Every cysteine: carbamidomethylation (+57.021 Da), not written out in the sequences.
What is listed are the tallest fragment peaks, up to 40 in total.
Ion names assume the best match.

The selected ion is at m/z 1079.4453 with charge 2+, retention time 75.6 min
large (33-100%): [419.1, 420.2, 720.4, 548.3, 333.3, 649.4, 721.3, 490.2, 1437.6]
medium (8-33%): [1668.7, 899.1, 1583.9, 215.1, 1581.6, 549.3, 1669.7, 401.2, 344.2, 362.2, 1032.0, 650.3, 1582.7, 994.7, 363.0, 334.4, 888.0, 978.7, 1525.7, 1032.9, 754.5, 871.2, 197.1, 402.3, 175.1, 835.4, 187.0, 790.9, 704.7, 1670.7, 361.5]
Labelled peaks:
b4: 490.2
b12-NH3: 1437.6
y14: 1668.7
y15 2+: 899.1
y13: 1581.6
y14 isotope: 1669.7
b3-H2O: 344.2
b3: 362.2
y13 isotope: 1582.7
b13: 1525.7
y1: 175.1
y7: 835.4
Peptide call: [+42.0106]-M[+15.9949]ATQSDLM[+15.9949]ELEMAMDPDR
Estimated probability: 70%
Alternative assignments: [+42.0106]-M[+15.9949]ATQSDLMELEMAM[+15.9949]DPDR, 15%
Observed mass: 2156.876 Da

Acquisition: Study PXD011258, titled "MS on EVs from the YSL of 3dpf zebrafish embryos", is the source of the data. The sample material stems from Danio rerio. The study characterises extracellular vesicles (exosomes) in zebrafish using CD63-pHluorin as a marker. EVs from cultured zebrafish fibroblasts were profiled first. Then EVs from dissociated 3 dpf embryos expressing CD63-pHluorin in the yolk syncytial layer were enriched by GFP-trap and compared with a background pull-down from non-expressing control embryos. Experimental condition: material: extracellular vesicles. Digestion of the proteins employed trypsin. Setup: LTQ Orbitrap, HCD. Fragment masses are of low resolution, good to about 0.5 m/z.